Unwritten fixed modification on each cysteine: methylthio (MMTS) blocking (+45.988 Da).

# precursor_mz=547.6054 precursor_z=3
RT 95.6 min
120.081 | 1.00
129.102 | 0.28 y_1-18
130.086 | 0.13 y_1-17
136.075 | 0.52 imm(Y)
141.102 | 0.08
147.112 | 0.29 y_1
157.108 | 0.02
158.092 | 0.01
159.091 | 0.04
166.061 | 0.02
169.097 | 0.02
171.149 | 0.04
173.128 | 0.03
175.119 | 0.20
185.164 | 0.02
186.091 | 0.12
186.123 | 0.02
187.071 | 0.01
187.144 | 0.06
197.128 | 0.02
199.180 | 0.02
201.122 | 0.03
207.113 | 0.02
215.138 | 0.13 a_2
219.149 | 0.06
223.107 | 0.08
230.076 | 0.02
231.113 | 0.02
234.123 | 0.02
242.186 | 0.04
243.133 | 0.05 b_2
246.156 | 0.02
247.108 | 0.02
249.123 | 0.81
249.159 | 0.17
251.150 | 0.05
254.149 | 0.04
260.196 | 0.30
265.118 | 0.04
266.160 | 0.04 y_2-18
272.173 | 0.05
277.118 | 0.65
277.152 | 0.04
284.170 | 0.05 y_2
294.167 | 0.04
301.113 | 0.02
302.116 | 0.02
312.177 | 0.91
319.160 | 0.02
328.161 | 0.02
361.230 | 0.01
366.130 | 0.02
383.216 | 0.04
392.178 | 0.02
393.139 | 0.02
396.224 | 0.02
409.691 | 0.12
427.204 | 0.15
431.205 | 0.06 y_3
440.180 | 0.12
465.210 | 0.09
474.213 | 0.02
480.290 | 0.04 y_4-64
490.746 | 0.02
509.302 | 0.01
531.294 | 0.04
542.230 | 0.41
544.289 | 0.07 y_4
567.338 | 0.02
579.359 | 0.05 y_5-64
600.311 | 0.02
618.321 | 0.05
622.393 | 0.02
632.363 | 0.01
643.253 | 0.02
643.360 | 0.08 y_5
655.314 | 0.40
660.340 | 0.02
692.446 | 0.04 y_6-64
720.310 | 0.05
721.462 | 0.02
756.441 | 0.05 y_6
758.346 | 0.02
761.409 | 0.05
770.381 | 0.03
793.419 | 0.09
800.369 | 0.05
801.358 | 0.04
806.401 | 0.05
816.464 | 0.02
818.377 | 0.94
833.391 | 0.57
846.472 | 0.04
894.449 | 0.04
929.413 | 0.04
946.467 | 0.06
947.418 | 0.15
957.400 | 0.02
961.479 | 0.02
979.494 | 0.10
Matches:
1. IESYDNYLVIM(+15.99)HK (90%)
Modifications: oxidation on M11
Calculated monoisotopic mass: 1639.7916 Da
Precursor mass error: +1.7 ppm
Share of listed intensity explained: 17%
Bonds covered: 7 of 12
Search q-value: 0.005
Protein match: SED5-binding protein 3 (SFB3, P38810)
Residues: 887-899
Organism: Saccharomyces cerevisiae
Neutral mass: 1639.794 Da

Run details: organism=Saccharomyces cerevisiae. Sample conditions: material: whole cell lysate, affinity pulldown eluate; medium: YPD; time: mid-exponential phase. For digestion, trypsin was used. MS/MS acquired on Q Exactive.